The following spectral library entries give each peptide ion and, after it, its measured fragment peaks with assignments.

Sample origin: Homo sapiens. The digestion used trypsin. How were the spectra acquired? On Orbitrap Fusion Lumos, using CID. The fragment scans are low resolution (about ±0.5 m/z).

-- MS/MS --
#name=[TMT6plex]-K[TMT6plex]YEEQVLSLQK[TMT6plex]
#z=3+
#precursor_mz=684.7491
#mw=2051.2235
376.22 = 16% (y(1)),
440.51 = 8% (b(3) 2+),
487.38 = 8% (y(2)-NH3),
504.46 = 32% (y(2)),
505.36 = 20%,
555.14 = 7%,
569.18 = 58% (b(5) 2+),
576.45 = 13%,
604.90 = 8%,
617.46 = 17% (y(3)),
618.67 = 100% (b(6) 2+),
641.46 = 11%,
642.14 = 8%,
649.10 = 41%,
661.13 = 7%,
664.52 = 6%,
669.09 = 24%,
673.35 = 8%,
674.23 = 5%,
675.30 = 43% (b(7) 2+),
679.23 = 14%,
704.51 = 38% (y(4)),
705.47 = 19% (y(4) iso1),
709.95 = 21%,
718.35 = 6% (b(8) 2+),
719.00 = 29%,
766.34 = 28%,
767.08 = 5%,
775.25 = 11% (b(9) 2+),
810.76 = 5%,
817.55 = 23% (y(5)),
818.60 = 15% (y(5) iso1),
839.48 = 15% (b(10) 2+),
902.37 = 7%,
912.52 = 6%,
939.59 = 6%,
948.24 = 31%,
949.22 = 10%,
950.06 = 16%,
962.06 = 8%
Estimated probability: 99%

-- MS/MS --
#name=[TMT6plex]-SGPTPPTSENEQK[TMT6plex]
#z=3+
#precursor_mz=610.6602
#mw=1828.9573
376.36 = 21% (y(1)),
386.42 = 5%,
430.00 = 11%,
504.36 = 19% (y(2)),
505.41 = 8% (y(2) iso1),
506.40 = 4%,
533.41 = 8%,
545.86 = 4%,
572.33 = 32% (b(4)),
577.88 = 10%,
578.83 = 27%,
583.44 = 11%,
584.55 = 6%,
588.71 = 15%,
589.42 = 100%,
590.58 = 5%,
593.00 = 9%,
594.45 = 4%,
599.00 = 60% (b(10) 2+),
601.90 = 8%,
604.81 = 9% (parent-H2O 3+),
621.18 = 20%,
630.00 = 18% (y(9) 2+),
631.07 = 4%,
633.34 = 7% (y(3)),
634.37 = 10%,
635.38 = 5%,
654.75 = 5%,
663.16 = 6%,
663.86 = 24% (b(11) 2+),
664.52 = 4%,
719.27 = 7%,
727.55 = 7%,
747.52 = 6% (y(4)),
836.73 = 4%,
837.74 = 3%,
867.53 = 4% (b(7)),
971.50 = 4%,
972.44 = 4%,
1083.66 = 4% (b(9))
Estimated probability: 99%

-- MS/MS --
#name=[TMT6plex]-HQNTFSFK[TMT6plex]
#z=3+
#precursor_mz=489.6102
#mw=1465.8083
305.27 = 17% (b(3) 2+),
333.70 = 8%,
346.74 = 37% (b(4)-H2O 2+),
355.67 = 46% (b(4) 2+),
367.21 = 9% (b(1)),
376.29 = 37% (y(1)),
393.22 = 14%,
406.26 = 21%,
407.29 = 6%,
415.26 = 37%,
420.27 = 47% (b(5)-H2O 2+),
429.30 = 44% (b(5) 2+),
444.14 = 16%,
453.09 = 8%,
454.40 = 6%,
457.67 = 7%,
463.89 = 85% (b(6)-H2O 2+),
468.53 = 9%,
472.87 = 35% (b(6) 2+),
477.80 = 29% (y(6)-H2O 2+),
478.76 = 7%,
482.38 = 14%,
483.76 = 77% (parent-H2O 3+),
502.87 = 12%,
517.82 = 6%,
523.37 = 45% (y(2)),
537.38 = 18% (b(7)-H2O 2+),
538.29 = 13%,
546.27 = 6% (b(7) 2+),
563.33 = 17%,
609.50 = 7% (b(3)),
610.41 = 100% (y(3)),
611.43 = 9% (y(3) iso1),
618.07 = 8%,
661.05 = 8%,
733.59 = 7%,
757.49 = 25% (y(4)),
774.43 = 6%,
804.50 = 7%,
820.51 = 6%
Estimated probability: 99%

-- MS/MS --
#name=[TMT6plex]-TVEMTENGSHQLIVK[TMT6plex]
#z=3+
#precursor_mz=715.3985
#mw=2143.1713
376.32 = 36% (y(1)),
475.38 = 79% (y(2)),
476.36 = 24% (y(2) iso1),
484.13 = 16% (y(6) 2+),
559.41 = 10% (b(3)),
588.48 = 74% (y(3)),
589.46 = 33% (y(3) iso1),
613.19 = 18% (y(9) 2+),
635.63 = 10%,
644.19 = 11%,
644.86 = 19%,
649.26 = 15%,
649.92 = 33%,
658.75 = 50% (b(10) 2+),
667.20 = 56%,
683.96 = 10%,
701.57 = 73% (y(4)),
702.60 = 38% (y(4) iso1),
704.05 = 47%,
709.95 = 15%,
722.39 = 23% (b(11) 2+),
722.99 = 53%,
765.33 = 13%,
770.66 = 17%,
778.90 = 28% (b(12) 2+),
779.50 = 100%,
812.61 = 15% (y(5)-NH3),
829.64 = 36% (y(5)),
830.61 = 28%,
835.42 = 14% (b(13) 2+),
836.04 = 66%,
885.61 = 28%,
920.53 = 16% (b(6)),
921.50 = 12%,
994.25 = 19%,
995.27 = 11%,
996.11 = 9%,
1161.55 = 10% (b(9)-NH3),
1178.63 = 19% (b(9)),
1179.60 = 24%
Estimated probability: 99%

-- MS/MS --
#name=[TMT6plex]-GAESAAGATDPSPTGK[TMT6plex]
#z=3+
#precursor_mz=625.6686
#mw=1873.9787
316.26 = 40% (y(4) 2+),
387.28 = 25% (b(7) 2+),
399.33 = 25%,
408.34 = 87% (y(6) 2+),
422.76 = 72% (b(8) 2+),
433.36 = 14% (y(2)),
464.25 = 18% (b(9)-H2O 2+),
465.83 = 14% (y(7) 2+),
473.30 = 23% (b(9) 2+),
507.63 = 10%,
516.48 = 11% (y(8) 2+),
521.83 = 30% (b(10)-H2O 2+),
530.79 = 19% (b(10) 2+),
534.41 = 8% (y(3)),
544.38 = 6%,
579.42 = 13% (b(11) 2+),
581.24 = 29%,
589.88 = 12%,
593.89 = 38%,
604.43 = 100%,
607.84 = 8%,
613.84 = 51% (b(12)-H2O 2+),
616.90 = 23%,
619.59 = 6%,
631.48 = 20% (y(4)),
645.41 = 8% (b(5)),
716.49 = 17% (b(6)),
718.49 = 8% (y(5)),
721.92 = 9% (b(14) 2+),
773.47 = 11% (b(7)),
797.55 = 8% (y(6)-H2O),
815.54 = 85% (y(6)),
816.51 = 9% (y(6) iso1),
844.43 = 10% (b(8)),
930.51 = 11% (y(7)),
945.52 = 8% (b(9)),
1014.45 = 12%,
1060.54 = 60% (b(10)),
1061.52 = 6% (b(10) iso1),
1244.68 = 10% (b(12))
Estimated probability: 99%